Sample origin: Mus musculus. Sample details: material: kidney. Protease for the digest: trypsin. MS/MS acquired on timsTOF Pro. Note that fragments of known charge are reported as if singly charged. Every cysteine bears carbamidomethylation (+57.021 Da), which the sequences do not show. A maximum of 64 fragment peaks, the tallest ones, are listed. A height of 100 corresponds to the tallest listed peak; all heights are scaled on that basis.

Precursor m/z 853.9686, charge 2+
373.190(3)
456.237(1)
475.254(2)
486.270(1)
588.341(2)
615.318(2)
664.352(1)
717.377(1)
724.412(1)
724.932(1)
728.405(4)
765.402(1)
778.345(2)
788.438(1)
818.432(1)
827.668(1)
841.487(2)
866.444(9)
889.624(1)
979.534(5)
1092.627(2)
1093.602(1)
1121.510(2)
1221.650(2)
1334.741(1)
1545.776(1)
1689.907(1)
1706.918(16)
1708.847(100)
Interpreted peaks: 373.19 (b3); 486.27 (b4); 615.32 (b5); 664.35 (y5); 724.41 (y12²⁺); 728.41 (b6); 765.40 (y6); 788.44 (y13²⁺); 841.49 (b7); 866.44 (y7); 979.53 (y8); 1092.63 (y9); 1221.65 (y10); 1334.74 (y11); 1706.92 (precursor)
Assignment: MQLLEIITTDK(hib)TSK
ID confidence: likely, 80%
Neutral mass: 1705.923 Da